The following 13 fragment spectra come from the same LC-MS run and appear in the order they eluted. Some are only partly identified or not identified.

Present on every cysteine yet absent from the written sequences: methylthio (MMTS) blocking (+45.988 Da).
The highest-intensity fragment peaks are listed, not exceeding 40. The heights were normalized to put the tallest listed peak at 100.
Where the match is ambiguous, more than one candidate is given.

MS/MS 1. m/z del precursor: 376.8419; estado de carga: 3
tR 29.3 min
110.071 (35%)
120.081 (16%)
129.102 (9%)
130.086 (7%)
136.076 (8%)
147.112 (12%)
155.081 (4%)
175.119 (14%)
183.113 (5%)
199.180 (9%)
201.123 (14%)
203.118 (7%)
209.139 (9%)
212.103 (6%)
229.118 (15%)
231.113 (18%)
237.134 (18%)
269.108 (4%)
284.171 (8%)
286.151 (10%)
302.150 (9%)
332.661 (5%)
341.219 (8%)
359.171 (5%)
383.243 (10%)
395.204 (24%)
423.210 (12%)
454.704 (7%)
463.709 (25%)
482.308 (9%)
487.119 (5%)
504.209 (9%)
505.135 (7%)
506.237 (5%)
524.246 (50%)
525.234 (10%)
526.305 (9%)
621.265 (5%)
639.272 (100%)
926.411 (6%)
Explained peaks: y1+ at 147.11, y2+ at 284.17, b2+ at 269.11, b4+ at 505.14, y1-H2O+ at 129.10, y1-NH3+ at 130.09, y3-NH3+ at 395.20, b4-H2O+ at 487.12, immonium H at 110.07
Candidates:
#1 HMCSVLQHK (98%)
Calculated mass: 1127.5038 Da | Precursor error: +0.0 ppm | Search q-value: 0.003 | Residues whose order the peaks leave open: H1-M2, C3-S4, V5-Q7

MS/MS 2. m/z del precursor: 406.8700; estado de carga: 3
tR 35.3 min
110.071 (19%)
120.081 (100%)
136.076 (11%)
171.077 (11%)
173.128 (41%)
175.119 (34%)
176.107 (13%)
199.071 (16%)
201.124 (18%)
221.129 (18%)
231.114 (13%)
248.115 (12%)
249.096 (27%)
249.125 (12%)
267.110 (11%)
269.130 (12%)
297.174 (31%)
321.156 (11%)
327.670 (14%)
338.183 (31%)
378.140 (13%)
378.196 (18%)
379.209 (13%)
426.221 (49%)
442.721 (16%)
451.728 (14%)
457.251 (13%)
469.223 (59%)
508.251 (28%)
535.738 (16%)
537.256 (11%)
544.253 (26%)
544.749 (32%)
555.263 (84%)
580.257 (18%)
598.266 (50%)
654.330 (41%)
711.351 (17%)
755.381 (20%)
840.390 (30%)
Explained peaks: y1+ at 175.12, y2+ at 338.18, y3+ at 469.22, y4+ at 598.27, y5+ at 711.35, y6+ at 840.39, b3+ at 379.21, b4+ at 508.25, y2-NH3+ at 321.16, y4-H2O+ at 580.26, y8-H2O++ at 544.25, y8-NH3++ at 544.75, immonium H at 110.07, immonium Y at 136.08
Candidates:
#1 LQHEIEMYR (99%)
Calculated mass: 1217.5863 Da | Precursor error: +1.5 ppm | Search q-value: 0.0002 | Residues whose order the peaks leave open: L1-H3

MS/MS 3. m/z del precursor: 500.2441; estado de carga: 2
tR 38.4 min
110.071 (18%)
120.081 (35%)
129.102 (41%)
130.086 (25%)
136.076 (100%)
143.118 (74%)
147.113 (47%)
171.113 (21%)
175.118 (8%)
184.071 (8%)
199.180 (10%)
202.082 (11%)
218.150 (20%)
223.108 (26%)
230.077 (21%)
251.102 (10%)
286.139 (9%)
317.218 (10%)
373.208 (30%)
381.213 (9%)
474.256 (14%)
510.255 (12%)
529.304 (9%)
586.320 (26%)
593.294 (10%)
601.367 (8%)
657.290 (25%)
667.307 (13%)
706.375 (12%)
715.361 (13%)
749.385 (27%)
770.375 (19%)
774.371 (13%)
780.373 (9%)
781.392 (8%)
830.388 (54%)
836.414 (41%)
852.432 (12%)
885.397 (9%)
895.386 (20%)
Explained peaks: y1+ at 147.11, y3+ at 373.21, y4+ at 474.26, y6+ at 749.39, y7+ at 836.41, b2+ at 251.10, y1-H2O+ at 129.10, y1-NH3+ at 130.09, a2+ at 223.11, immonium F at 120.08, immonium Y at 136.08
Candidates:
#1 YSFQTPEK (99%)
Calculated mass: 998.4709 Da | Precursor error: +2.7 ppm | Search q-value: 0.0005 | Residues whose order the peaks leave open: F3-Q4, P6-E7

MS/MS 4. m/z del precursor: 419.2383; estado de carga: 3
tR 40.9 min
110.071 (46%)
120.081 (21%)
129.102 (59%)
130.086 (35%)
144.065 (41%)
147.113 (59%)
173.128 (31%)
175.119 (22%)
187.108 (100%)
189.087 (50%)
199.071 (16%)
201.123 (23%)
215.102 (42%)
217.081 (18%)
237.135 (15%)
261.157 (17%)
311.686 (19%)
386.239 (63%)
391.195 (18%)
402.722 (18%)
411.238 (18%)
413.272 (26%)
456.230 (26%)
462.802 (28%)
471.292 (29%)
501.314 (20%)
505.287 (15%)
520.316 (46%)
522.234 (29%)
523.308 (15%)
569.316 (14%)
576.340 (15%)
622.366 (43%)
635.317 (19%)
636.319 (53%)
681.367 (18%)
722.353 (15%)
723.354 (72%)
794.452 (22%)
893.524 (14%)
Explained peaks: y1+ at 147.11, y7++ at 413.27, y8++ at 462.80, y9++ at 520.32, b2+ at 217.08, y1-H2O+ at 129.10, y1-NH3+ at 130.09, b2-H2O+ at 199.07, a2+ at 189.09
Candidates:
#1 DTDVVRPNIVK (90%)
Calculated mass: 1254.6932 Da | Precursor error: -0.1 ppm | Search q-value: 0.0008 | Residues whose order the peaks leave open: D1-T2, V5-V10

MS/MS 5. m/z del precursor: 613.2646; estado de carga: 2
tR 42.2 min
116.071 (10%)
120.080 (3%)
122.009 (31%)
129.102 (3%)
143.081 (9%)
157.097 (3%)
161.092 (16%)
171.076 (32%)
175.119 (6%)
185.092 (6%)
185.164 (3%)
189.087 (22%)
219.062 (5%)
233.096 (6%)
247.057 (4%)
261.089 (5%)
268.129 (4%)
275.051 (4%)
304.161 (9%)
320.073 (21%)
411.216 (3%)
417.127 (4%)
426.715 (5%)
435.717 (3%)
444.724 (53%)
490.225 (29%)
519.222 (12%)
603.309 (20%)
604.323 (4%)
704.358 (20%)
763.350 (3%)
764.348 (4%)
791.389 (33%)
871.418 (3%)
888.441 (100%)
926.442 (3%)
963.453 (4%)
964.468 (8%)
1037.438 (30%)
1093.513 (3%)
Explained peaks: y1+ at 175.12, y2+ at 304.16, y4+ at 490.23, y5+ at 603.31, y6+ at 704.36, y7+ at 791.39, y8+ at 888.44, y8++ at 444.72, y9+ at 1037.44, y9++ at 519.22, b2+ at 189.09, y8-NH3+ at 871.42, y8-H2O++ at 435.72, b2-H2O+ at 171.08, b3-H2O+ at 320.07, b4-H2O+ at 417.13, a2+ at 161.09, PS-CO internal at 157.10, PS internal at 185.09, CP-CO internal at 219.06, CP internal at 247.06
Candidates:
#1 STCPSTLGEER (99%)
Calculated mass: 1224.5115 Da | Precursor error: +2.6 ppm | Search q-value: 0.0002 | Residues whose order the peaks leave open: S1-T2, G8-E9

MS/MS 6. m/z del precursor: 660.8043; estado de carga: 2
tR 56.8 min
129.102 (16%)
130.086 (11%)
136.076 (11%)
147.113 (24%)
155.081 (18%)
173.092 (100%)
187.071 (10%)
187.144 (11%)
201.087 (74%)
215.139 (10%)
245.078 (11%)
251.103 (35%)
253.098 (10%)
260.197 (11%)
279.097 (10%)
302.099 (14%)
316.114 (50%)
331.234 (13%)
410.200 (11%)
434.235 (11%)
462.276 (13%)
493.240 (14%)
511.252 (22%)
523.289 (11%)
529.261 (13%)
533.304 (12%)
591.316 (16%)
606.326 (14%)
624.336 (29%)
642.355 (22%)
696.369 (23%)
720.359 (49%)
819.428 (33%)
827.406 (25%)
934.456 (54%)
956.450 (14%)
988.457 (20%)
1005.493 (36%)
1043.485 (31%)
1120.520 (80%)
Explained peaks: y1+ at 147.11, y2+ at 260.20, y3+ at 331.23, y4+ at 462.28, y5+ at 591.32, y6+ at 720.36, y7+ at 819.43, y8+ at 934.46, y9+ at 1005.49, y10+ at 1120.52, b2+ at 201.09, b3+ at 316.11, y1-H2O+ at 129.10, y1-NH3+ at 130.09, y9-NH3+ at 988.46, a2+ at 173.09, DA internal at 187.07, ED internal at 245.08, DAD internal at 302.10
Candidates:
#1 AEDADVEEMALK (99%)
Calculated mass: 1319.5915 Da | Precursor error: +1.9 ppm | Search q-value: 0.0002 | Residues whose order the peaks leave open: A1-E2

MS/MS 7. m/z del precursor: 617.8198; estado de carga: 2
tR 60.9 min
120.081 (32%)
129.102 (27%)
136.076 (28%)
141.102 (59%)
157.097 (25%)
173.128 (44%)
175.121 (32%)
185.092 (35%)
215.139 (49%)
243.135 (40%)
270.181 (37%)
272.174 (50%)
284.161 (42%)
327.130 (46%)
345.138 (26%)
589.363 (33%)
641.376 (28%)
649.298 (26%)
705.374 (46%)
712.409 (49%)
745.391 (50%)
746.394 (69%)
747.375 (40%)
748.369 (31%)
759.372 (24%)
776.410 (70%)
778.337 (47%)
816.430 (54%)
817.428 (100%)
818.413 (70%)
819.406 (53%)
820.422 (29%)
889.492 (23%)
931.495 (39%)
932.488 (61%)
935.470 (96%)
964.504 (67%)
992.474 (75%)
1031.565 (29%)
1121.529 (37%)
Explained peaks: y8+ at 935.47, y9+ at 1121.53, y1-H2O+ at 129.10, a2+ at 272.17
Candidates:
#1 LWDELQTTTK (60%)
#2 none of these (40%)

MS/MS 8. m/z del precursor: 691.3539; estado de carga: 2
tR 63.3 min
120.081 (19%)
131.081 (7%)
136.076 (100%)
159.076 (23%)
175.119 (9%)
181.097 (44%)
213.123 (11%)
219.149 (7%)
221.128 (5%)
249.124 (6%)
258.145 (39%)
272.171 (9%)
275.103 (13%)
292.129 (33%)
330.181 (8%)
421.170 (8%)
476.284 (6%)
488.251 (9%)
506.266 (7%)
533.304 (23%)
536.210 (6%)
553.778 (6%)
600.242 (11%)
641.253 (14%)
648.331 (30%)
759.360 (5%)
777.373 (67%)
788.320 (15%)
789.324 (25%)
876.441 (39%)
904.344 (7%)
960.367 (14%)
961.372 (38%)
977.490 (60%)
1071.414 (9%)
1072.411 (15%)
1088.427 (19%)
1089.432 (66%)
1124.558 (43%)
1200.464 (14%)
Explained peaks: y1+ at 175.12, y4+ at 506.27, b7+ at 777.37, b8+ at 876.44, b7-H2O+ at 759.36, SAV internal at 258.15, immonium Y at 136.08
Candidates:
#1 LNSAVEYVPYAR (35%)
#2 none of these (65%)
Apparently also in the isolation window: YQQGDFGYCPR (2+, m/z 690.28): y2+ at 272.17, b2+ at 292.13, y3+ at 421.17, y5+ at 641.25, y6+ at 788.32, y8+ at 960.37, y9+ at 1088.43

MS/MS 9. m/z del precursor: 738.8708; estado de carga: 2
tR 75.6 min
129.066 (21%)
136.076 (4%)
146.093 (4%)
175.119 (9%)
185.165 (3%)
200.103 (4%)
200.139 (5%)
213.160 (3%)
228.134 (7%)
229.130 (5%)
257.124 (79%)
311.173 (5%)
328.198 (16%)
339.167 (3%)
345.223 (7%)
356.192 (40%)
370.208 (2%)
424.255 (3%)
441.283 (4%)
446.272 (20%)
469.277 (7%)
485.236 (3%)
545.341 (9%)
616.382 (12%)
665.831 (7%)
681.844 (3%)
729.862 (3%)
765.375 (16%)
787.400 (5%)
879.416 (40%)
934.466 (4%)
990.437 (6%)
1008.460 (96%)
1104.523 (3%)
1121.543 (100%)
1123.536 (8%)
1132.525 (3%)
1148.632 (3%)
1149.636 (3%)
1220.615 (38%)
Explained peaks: y1+ at 175.12, y3+ at 345.22, y4+ at 446.27, y5+ at 545.34, y6+ at 616.38, y7+ at 765.38, y8+ at 879.42, y9+ at 1008.46, y10+ at 1121.54, y11+ at 1220.62, b2+ at 129.07, b3+ at 257.12, b4+ at 356.19, b5+ at 469.28, y3-NH3+ at 328.20, y10-NH3+ at 1104.52, y12-H2O++ at 665.83, b4-NH3+ at 339.17, a3+ at 229.13, a5+ at 441.28, p-H2O++ at 729.86, VI-CO internal at 185.17, AQ internal at 200.10, QV-CO internal at 200.14, VI internal at 213.16, QV internal at 228.13
Candidates:
#1 GAQVIENCAVTGIR (99%)
Calculated mass: 1475.7225 Da | Precursor error: +3.1 ppm | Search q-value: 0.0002 | Residues whose order the peaks leave open: G1-A2, G12-I13

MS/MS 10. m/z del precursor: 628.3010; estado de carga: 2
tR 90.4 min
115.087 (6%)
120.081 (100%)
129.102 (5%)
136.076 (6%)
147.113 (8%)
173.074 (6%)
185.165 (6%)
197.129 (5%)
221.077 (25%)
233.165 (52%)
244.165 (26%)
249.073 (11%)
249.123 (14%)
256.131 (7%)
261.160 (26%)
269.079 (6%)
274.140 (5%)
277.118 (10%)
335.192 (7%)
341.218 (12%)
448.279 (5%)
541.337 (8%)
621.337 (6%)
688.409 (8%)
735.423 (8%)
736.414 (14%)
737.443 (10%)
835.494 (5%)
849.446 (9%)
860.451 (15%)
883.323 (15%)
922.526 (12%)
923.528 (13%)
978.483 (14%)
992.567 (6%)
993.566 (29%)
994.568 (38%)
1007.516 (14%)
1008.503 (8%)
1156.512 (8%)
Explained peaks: y1+ at 147.11, y2+ at 244.17, y5+ at 541.34, y6+ at 688.41, y8+ at 860.45, y9+ at 1007.52, y10+ at 1156.51, b2+ at 249.07, y1-H2O+ at 129.10, a2+ at 221.08, immonium F at 120.08
Candidates:
#1 VCFGDFPTVPK (99%)
Calculated mass: 1254.5777 Da | Precursor error: +7.8 ppm | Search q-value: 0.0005 | Residues whose order the peaks leave open: G4-D5, P7-V9
Apparently also in the isolation window: FLASVSTVLTSK (2+, m/z 626.86): b2+ at 261.16, y3+ at 335.19, y4+ at 448.28, y7+ at 735.42, y10+ at 992.57

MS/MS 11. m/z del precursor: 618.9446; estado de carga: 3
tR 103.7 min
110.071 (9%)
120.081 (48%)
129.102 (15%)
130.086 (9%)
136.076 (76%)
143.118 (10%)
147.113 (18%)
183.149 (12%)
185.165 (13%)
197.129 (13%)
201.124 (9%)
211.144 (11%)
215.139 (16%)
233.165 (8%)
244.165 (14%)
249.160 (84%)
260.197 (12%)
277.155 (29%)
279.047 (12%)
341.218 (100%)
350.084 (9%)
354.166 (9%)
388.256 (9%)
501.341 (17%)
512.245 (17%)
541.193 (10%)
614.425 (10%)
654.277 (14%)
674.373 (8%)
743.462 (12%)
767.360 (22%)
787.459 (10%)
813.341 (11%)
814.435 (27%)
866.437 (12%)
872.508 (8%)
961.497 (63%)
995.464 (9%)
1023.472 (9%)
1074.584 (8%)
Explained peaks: y1+ at 147.11, y2+ at 260.20, y3+ at 388.26, y4+ at 501.34, y5+ at 614.43, y6+ at 743.46, y7+ at 872.51, y1-H2O+ at 129.10, y1-NH3+ at 130.09
Candidates:
#1 VDMTCEEEEELLQLK (90%)
Calculated mass: 1853.8097 Da | Precursor error: +1.2 ppm | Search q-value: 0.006 | Residues whose order the peaks leave open: V1-E8

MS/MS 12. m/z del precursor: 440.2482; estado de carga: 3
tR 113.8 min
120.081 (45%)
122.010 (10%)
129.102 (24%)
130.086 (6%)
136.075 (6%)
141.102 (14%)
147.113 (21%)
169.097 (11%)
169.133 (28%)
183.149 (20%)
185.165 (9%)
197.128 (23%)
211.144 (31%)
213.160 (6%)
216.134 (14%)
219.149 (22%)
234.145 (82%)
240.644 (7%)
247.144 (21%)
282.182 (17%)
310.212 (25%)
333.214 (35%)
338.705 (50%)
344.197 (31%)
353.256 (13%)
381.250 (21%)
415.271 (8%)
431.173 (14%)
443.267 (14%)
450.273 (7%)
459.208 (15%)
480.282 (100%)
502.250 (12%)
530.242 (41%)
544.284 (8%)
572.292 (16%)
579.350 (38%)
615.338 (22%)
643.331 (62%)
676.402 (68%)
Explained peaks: y1+ at 147.11, y2+ at 234.15, y3+ at 333.21, y4+ at 480.28, y4++ at 240.64, y5+ at 579.35, y6+ at 676.40, y6++ at 338.71, b2+ at 169.10, b3+ at 282.18, b4+ at 381.25, b5+ at 530.24, b6+ at 643.33, y1-H2O+ at 129.10, y1-NH3+ at 130.09, y2-H2O+ at 216.13, y11-H2O++ at 615.34, a2+ at 141.10, a4+ at 353.26, a5+ at 502.25, PV-CO internal at 169.13, PL-CO internal at 183.15, LV-CO internal at 185.17, PV internal at 197.13, PL internal at 211.14, LV internal at 213.16, VF-CO internal at 219.15, VF internal at 247.14, PLV internal at 310.21, PVF internal at 344.20, PVFV internal at 443.27, PLVC internal at 459.21, PLVCL internal at 572.29, immonium F at 120.08
Candidates:
#1 APLVCLPVFVSK (99%)
Calculated mass: 1317.7189 Da | Precursor error: +2.9 ppm | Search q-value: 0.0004 | Residues whose order the peaks leave open: A1-P2

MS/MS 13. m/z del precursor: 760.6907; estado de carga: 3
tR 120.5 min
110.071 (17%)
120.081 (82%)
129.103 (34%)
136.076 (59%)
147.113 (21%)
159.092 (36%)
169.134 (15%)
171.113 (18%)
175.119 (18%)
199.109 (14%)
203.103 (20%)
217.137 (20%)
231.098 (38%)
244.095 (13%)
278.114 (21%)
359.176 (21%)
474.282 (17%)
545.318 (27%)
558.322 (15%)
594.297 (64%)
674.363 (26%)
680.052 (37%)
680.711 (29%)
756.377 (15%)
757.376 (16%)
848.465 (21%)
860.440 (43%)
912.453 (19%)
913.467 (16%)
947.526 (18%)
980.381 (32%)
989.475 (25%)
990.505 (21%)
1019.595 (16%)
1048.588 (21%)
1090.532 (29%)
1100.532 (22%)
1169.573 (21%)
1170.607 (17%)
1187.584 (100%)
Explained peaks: y1+ at 175.12, y3+ at 474.28, y4+ at 545.32, y5+ at 674.36, y6+ at 860.44, y7+ at 989.48, y8+ at 1090.53, y9+ at 1187.58, y9++ at 594.30, b2+ at 231.10, b9+ at 980.38, y9-H2O+ at 1169.57, a2+ at 203.10, PT-CO internal at 171.11, PT internal at 199.11, AGD internal at 244.10, immonium Y at 136.08, immonium W at 159.09
Candidates:
#1 TEVDYEAGDIPTEWEAWIR (99%)
Calculated mass: 2279.0382 Da | Precursor error: +5.3 ppm | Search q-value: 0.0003 | Residues whose order the peaks leave open: T1-E2, V3-D9, W17-I18

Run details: The sample is from Rattus norvegicus. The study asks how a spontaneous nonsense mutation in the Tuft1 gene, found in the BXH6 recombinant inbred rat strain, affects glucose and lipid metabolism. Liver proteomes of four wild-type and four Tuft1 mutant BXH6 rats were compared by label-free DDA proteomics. Conditions of this sample: strain: BXH6 recombinant inbred; material: liver; genotype: wild type. The enzyme used for digestion was trypsin. Instrument and fragmentation method: Orbitrap Exploris 480, HCD.